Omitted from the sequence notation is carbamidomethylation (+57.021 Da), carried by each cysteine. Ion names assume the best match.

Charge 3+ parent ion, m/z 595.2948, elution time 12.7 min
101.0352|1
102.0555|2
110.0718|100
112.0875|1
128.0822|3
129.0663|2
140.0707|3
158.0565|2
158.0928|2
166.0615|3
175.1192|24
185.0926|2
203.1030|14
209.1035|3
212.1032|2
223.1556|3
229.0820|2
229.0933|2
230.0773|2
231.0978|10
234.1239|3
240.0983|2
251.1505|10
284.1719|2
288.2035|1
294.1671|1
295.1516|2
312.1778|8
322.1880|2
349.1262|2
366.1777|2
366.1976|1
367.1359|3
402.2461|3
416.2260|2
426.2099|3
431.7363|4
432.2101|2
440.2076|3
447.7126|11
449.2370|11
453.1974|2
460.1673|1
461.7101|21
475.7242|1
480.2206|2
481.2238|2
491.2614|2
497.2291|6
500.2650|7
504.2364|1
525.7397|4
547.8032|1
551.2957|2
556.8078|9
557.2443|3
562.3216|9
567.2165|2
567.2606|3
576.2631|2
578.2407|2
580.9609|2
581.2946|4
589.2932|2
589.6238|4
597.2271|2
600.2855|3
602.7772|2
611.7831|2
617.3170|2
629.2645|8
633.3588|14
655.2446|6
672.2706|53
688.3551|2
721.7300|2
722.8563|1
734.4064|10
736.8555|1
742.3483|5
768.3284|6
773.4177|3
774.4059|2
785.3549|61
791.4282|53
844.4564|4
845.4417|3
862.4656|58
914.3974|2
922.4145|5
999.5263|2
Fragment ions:
y1 +R: 175.1192
y2 +H: 312.1778
y3 +H: 449.2370
y4 +L: 562.3216
y5 +A: 633.3588
y6 +T: 734.4064
y7 +G: 791.4282
y8 +A: 862.4656
y8²⁺: 431.7363
y9 +H: 999.5263
y9²⁺: 500.2650
y10²⁺ +L: 556.8078
b1 +[Carbamyl]-G: 101.0352
b2 +G: 158.0565
b3 +A: 229.0933
b6 +GRD: 557.2443
b7 +D: 672.2706
b8 +L: 785.3549
b9 +H: 922.4145
b9²⁺: 461.7101
b10²⁺ +A: 497.2291
b11²⁺ +G: 525.7397
b12²⁺ +T: 576.2631
b13²⁺ +A: 611.7831
b15²⁺ +LH: 736.8555
y1-NH3: 158.0928
y2-H2O: 294.1671
y2-NH3: 295.1516
y3-NH3: 432.2101
y7-H2O: 773.4177
y7-NH3: 774.4059
y8-H2O: 844.4564
y8-NH3: 845.4417
y9-H2O²⁺: 491.2614
y10-H2O²⁺: 547.8032
b7-NH3: 655.2446
b8-NH3: 768.3284
b9-NH3²⁺: 453.1974
b12-H2O²⁺: 567.2606
b13-H2O²⁺: 602.7772
precursor-H2O³⁺: 589.2932
precursor-NH3³⁺: 589.6238
internal GA: 129.0663
internal HA: 209.1035
internal LH-CO: 223.1556
internal LH: 251.1505
internal LHA: 322.1880
internal DLH: 366.1777
immonium H: 110.0718
immonium R-NH3: 112.0875
Best hit: [Carbamyl]-GGAGRDDLHAGTALHHR, secure, 99%
Modified residues: carbamylation on the N-terminus
Calculated monoisotopic mass: 1782.8622 Da
Mass error: +0.2 ppm
Bonds covered: 14 of 16
From protein: POU domain, class 3, transcription factor 3 (POU3F3, P20264)
Protein positions: 151-167
Species: Homo sapiens
Neutral mass: 1782.863 Da

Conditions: The sample material stems from Homo sapiens. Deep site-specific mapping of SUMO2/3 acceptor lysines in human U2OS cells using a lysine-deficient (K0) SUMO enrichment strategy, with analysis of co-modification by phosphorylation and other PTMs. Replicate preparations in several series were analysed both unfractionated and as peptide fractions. Recorded for this sample: strain: U2OS; material: cells; method: Q Exactive HF. Proteins were cut into peptides with trypsin. Fragmentation | HCD.